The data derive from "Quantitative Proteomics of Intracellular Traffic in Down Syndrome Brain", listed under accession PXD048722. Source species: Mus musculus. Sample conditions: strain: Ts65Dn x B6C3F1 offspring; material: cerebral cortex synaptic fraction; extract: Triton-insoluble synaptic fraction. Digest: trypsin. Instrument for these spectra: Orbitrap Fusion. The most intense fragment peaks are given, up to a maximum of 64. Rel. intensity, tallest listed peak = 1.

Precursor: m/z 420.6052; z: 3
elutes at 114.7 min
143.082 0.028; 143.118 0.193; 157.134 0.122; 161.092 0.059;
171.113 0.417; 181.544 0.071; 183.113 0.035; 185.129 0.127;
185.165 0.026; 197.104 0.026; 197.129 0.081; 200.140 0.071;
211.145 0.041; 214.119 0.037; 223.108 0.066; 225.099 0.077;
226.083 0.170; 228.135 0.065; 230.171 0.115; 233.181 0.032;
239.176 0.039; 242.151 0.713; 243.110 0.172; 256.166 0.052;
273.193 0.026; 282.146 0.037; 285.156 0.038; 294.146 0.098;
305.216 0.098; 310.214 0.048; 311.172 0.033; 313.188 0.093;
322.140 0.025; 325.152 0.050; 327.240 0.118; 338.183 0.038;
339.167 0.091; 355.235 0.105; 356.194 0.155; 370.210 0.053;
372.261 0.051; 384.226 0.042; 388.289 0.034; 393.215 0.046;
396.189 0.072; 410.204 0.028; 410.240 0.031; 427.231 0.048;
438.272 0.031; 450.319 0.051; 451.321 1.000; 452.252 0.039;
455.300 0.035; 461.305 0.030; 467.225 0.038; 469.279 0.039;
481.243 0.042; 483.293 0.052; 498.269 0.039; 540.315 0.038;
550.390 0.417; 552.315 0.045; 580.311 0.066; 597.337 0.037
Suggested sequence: VAALQNLVK(tmtpro) (confidence 0.99)
Mods: a TMTpro tag on K9
Molecular formula: C51[13C]7H103N13[15N]2O15
Calculated monoisotopic mass: 1258.7934 Da
Precursor mass error: +0.3 ppm
Backbone bonds with an ion: 7 of 8
Species: Mus musculus
Precursor neutral mass: 1258.794 Da
Stretches of unproven order: V1-A2
Interpreted peaks: {"int. AA": 143.082, "a2": 143.118, "int. AL-CO": 157.134, "b2": 171.113, "int. AL": 185.129, "int. NL-CO": 200.140, "int. NL": 228.135, "b3": 242.151, "int. QN": 243.110, "int. AAL": 256.166, "cleaved tag": 305.216, "int. ALQ": 313.188, "a4": 327.240, "b4": 355.235, "int. LQN": 356.194, "int. AALQ": 384.226, "int. ALQN": 427.231, "y1": 451.321, "a5": 455.300, "int. LQNL": 469.279, "b5": 483.293, "y2": 550.390, "b6-NH3": 580.311, "b6": 597.337}